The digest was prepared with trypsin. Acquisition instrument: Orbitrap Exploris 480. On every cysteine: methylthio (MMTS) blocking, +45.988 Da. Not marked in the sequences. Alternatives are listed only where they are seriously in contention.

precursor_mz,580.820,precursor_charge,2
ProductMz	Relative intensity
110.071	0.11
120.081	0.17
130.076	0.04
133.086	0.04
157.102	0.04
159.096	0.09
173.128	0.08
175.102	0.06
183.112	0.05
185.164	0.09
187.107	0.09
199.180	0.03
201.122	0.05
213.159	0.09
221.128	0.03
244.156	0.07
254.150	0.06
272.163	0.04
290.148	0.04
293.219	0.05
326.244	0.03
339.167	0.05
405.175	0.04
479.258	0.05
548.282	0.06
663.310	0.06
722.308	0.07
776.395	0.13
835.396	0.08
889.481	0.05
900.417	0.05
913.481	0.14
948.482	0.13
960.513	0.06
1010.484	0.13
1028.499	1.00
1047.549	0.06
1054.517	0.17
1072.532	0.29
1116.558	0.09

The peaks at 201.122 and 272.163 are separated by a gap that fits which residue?
The spacing of 71.041 matches alanine (A), whose residue mass is 71.037.

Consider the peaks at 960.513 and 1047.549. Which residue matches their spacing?
Taking the difference yields 87.036, in agreement with serine (S), residue mass 87.032.

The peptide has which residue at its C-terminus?
Arginine [R].

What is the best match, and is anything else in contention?
1. LSAIIDEFPR	secure, 99%

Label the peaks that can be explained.
- 548.282: y4
- 663.310: y5
- 776.395: y6
- 960.513: y8
- 1047.549: y9
- 201.122: b2
- 272.163: b3
- 889.481: b8
- 183.112: b2-H2O
- 254.150: b3-H2O
- 173.128: a2
- 120.081: imm. F

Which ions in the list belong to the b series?
b2, b3 and b8.

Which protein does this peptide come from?
Nucleolar GTP-binding protein 1 (At1g50920, Q9C6I8), residues 62 to 71 (other genes whose proteins hold it: 5).

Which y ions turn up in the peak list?
y4, y5, y6, y8 and y9.

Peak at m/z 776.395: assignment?
The identity of the m/z 776.395 peak is y6: the last 6 residues (IDEFPR), charge 1+.